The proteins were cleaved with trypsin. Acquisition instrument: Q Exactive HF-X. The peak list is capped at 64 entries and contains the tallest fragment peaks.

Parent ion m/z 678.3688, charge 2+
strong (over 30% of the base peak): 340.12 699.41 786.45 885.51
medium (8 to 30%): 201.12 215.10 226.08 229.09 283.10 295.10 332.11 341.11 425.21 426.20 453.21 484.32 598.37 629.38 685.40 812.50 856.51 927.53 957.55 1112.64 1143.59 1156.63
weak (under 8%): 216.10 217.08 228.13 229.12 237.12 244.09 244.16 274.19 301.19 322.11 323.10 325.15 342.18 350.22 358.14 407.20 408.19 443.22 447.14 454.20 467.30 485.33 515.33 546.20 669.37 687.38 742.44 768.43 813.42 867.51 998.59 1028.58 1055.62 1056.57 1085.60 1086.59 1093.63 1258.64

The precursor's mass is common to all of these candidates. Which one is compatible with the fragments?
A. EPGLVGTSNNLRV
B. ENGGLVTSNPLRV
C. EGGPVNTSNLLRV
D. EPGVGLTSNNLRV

Answer: B
The number of matched b and y ions is 1 for A, 11 for B, 3 for C and 1 for D.

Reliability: 0.99
Peak identities: y2 274.19 | y4 484.32 | y5 598.37 | y6 685.40 | y7 786.45 | y8 885.51 | y9 998.59 | y10 1055.62 | y11 1112.64 | b2 244.09 | b4 358.14 | y4-NH3 467.30 | y7-H2O 768.43 | y8-H2O 867.51 | b2-H2O 226.08 | b3-H2O 283.10 | b4-H2O 340.12 | b4-NH3 341.11 | b5-H2O 453.21 | b5-NH3 454.20 | a2 216.10 | precursor-H2O^2 669.37 | internal NGGL 342.18